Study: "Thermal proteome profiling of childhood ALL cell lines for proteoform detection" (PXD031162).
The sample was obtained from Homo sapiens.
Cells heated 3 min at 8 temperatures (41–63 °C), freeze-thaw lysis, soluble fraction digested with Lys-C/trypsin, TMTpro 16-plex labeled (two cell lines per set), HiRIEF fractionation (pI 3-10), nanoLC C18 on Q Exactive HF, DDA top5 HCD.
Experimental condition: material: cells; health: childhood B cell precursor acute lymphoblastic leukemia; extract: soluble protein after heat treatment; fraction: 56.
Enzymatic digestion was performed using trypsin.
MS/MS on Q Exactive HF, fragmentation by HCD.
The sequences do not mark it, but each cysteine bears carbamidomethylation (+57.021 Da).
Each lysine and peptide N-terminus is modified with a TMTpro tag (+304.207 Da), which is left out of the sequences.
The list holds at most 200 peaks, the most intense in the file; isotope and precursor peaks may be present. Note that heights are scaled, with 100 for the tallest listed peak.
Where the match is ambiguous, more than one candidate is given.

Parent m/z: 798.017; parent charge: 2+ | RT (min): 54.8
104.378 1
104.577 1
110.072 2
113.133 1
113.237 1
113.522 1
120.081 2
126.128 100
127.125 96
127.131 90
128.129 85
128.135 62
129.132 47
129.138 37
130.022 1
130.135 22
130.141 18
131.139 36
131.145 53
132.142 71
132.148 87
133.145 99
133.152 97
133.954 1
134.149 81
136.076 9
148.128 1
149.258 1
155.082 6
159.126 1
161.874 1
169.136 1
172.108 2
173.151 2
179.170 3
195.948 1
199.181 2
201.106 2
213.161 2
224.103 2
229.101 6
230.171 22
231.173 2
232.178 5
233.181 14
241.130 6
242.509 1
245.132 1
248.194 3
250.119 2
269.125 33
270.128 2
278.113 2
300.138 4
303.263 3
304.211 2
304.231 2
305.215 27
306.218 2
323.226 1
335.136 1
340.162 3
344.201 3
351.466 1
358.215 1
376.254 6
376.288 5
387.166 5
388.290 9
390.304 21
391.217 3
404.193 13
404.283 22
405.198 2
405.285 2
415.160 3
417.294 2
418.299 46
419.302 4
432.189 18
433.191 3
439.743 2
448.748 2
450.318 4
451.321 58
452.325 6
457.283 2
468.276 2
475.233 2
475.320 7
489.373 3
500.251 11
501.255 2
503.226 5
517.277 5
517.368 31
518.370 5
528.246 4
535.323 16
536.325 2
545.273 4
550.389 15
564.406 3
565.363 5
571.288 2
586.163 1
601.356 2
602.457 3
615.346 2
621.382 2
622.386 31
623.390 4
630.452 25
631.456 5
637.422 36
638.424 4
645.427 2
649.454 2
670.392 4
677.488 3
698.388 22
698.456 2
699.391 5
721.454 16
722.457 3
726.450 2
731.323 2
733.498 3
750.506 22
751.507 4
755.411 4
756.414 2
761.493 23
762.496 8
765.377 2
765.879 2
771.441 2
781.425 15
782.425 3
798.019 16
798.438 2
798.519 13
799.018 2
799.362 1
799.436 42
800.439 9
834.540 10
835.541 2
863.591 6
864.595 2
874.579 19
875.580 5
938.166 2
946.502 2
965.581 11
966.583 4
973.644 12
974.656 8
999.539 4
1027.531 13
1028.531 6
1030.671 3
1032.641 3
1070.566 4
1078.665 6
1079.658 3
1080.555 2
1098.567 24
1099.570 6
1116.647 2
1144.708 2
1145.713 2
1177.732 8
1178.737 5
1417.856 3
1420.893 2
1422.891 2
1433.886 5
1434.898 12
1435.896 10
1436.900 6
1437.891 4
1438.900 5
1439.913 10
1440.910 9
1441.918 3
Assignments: [(451.321, "y1"), (565.363, "y2"), (622.386, "y3"), (721.454, "y4"), (834.540, "y5"), (965.581, "y6"), (1078.665, "y7"), (1177.732, "y8"), (418.299, "b1"), (517.368, "b2"), (630.452, "b3"), (761.493, "b4"), (874.579, "b5"), (973.644, "b6"), (1030.671, "b7"), (1144.708, "b8"), (390.304, "a1"), (489.373, "a2"), (602.457, "a3"), (733.498, "a4"), (798.019, "precursor^2+"), (344.201, "internal VIM"), (358.215, "internal IML"), (457.283, "internal VIML"), (305.215, "cleaved tag"), (126.128, "reporter ion"), (127.125, "reporter ion"), (127.131, "reporter ion"), (128.129, "reporter ion"), (128.135, "reporter ion"), (129.132, "reporter ion"), (129.138, "reporter ion"), (130.135, "reporter ion"), (130.141, "reporter ion"), (131.139, "reporter ion"), (131.145, "reporter ion"), (132.142, "reporter ion"), (132.148, "reporter ion"), (133.145, "reporter ion"), (133.152, "reporter ion"), (134.149, "reporter ion"), (306.218, "cleaved tag isotope"), (419.302, "b1 isotope"), (452.325, "y1 isotope"), (518.370, "b2 isotope"), (623.390, "y3 isotope"), (631.456, "b3 isotope"), (722.457, "y4 isotope"), (762.496, "b4 isotope"), (798.519, "precursor^2+ isotope"), (799.018, "precursor^2+ 2nd isotope"), (835.541, "y5 isotope"), (875.580, "b5 isotope"), (966.583, "y6 isotope"), (974.656, "b6 isotope"), (1145.713, "b8 isotope"), (1178.737, "y8 isotope")]
Putative peptide: IVIMLVGNK
Estimated confidence: 99%
Alternative assignments: none
Modified residues: only the fixed ones
Bond coverage: 8 of 8
Cleavage: one end was not made by the enzyme
Order taken from the database: none